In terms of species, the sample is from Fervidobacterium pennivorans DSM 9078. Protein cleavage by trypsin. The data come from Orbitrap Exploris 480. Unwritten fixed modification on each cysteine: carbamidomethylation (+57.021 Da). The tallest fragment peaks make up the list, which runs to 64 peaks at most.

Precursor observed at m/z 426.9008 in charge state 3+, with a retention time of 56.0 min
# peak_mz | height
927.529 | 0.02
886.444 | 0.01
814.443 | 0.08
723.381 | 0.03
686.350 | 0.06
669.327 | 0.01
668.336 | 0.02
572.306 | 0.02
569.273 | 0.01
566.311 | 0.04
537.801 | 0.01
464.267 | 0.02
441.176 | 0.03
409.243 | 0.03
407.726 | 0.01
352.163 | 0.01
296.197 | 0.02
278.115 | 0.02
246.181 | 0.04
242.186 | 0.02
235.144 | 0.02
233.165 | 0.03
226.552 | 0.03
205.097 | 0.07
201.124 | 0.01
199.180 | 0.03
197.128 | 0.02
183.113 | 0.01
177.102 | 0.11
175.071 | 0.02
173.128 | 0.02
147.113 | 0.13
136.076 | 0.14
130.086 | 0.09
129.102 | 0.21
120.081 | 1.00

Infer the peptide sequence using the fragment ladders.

Precursor record: m/z 426.9008 | charge 3+ | neutral mass 1277.681 Da.

y ladder (C-terminus first), start = water + proton (19.018):
y1 147.113: +128.095 = K
y2 246.181: +99.068 = V
y3 409.243: +163.062 = Y
y4 572.306: +163.063 = Y
y5 686.350: +114.044 = N
y6 814.443: +128.093 = K
y7 927.529: +113.086 = L/I
From the final y ion to the full peptide (MH+): 351.16 = an unresolved gap

b ladder, read from the N-terminal end, beginning with a proton (1.007):
b2 205.097: +204.090 = a gap that may be F + G (this step gives no order)
b3 352.163: +147.066 = F

The steps fix <gap 204.090>FLKNYYVK, where a mass stands for residues that they leave open. I and L are not distinguished.

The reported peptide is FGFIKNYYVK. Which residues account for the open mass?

Gap 204.090 -> FG (204.090)
The peptide's calculated mass is 1277.681 Da.

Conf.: almost certain, 99%
Matched peaks:
120.081 imm F
129.102 y_1-H2O
130.086 y_1-NH3
136.076 imm Y
147.113 y_1
177.102 a_2
205.097 b_2
242.186 int. IK
246.181 y_2
278.115 int. NY
352.163 b_3
407.726 y_6²⁺
409.243 y_3
441.176 int. NYY
464.267 y_7²⁺
537.801 y_8²⁺
566.311 y_9²⁺
569.273 int. KNYY
572.306 y_4
669.327 y_5-NH3
686.350 y_5
814.443 y_6
927.529 y_7